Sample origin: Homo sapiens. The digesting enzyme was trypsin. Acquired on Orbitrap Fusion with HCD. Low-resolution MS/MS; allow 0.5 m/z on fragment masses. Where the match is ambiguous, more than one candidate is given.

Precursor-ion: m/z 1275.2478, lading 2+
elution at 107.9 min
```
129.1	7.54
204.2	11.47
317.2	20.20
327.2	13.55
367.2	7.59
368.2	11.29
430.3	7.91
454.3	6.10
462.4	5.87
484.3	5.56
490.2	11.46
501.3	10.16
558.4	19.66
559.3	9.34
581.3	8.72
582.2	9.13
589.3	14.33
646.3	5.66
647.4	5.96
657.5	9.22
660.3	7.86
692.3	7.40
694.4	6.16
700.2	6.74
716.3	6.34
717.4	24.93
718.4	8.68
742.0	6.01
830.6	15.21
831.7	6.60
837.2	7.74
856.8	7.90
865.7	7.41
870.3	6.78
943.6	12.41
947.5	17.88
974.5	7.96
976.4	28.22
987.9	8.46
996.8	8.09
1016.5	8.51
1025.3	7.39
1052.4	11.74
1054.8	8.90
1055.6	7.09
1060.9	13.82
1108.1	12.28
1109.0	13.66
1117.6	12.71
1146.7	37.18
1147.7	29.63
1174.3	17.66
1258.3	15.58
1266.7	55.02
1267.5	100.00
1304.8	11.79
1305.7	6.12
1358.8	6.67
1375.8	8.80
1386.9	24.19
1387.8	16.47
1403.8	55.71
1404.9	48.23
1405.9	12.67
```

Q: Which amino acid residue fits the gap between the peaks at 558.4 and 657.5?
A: It works out to 99.1, which fits valine (V) (residue mass 99.1).

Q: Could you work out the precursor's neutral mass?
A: Evaluating 2 × (m/z − 1.00728) gives 2548.481 Da.

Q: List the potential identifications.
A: QQQVDIPLRLLVPTQYVGAIIGK
Confidence: very high, 99%
Competing matches: none

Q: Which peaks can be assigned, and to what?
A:
- 129.1: y1-H2O
- 204.2: y2
- 317.2: y3
- 367.2: b3-H2O
- 368.2: b3-NH3
- 430.3: y4
- 501.3: y5
- 558.4: y6
- 559.3: y6 iso1
- 581.3: b5-H2O
- 582.2: b5-NH3
- 657.5: y7
- 694.4: b6-H2O
- 976.4: y18 2+
- 996.8: b17 2+
- 1146.7: y11
- 1147.7: y11 iso1
- 1266.7: prec-H2O 2+
- 1304.8: b11
- 1305.7: b11 iso1
- 1358.8: y13
- 1375.8: a12
- 1386.9: b12-NH3
- 1387.8: b12-NH3 iso1
- 1403.8: b12
- 1404.9: b12 iso1